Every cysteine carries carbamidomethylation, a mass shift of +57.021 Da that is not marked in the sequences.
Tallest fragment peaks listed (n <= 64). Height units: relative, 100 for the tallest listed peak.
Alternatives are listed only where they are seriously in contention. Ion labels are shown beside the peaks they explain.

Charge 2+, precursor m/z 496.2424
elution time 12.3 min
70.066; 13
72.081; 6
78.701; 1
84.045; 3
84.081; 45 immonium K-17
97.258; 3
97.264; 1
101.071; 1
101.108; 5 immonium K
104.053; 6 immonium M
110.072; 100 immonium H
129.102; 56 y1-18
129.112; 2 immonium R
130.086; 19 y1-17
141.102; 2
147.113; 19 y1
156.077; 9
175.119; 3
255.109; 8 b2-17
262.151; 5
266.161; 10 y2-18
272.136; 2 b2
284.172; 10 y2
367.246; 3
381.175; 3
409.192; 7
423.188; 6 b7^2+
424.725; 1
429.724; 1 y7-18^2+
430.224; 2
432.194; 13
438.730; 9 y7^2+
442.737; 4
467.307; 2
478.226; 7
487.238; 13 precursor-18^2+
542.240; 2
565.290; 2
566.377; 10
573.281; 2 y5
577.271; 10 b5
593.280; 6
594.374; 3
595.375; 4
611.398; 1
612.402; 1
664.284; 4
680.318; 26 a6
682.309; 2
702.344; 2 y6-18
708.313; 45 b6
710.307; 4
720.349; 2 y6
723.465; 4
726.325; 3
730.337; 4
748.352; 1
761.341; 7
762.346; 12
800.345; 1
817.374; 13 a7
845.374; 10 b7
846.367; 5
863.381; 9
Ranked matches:
#1 DRFTGMHK [very strong]
Formula: C42H66N14O12S; Precursor mass error: -0.3 ppm; Explained intensity: 71%; Cleavages seen: 6 of 7; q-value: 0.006; Source protein: CUGBP Elav-like family member 4 (CELF4, Q9BZC1); Measured neutral mass: 990.470 Da; Order taken from the database: T4-G5

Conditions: The sample was prepared from Homo sapiens. Recorded for this sample: method: Orbitrap Fusion Lumos, label-free. Cleaved with trypsin. Note that fragmentation was by HCD.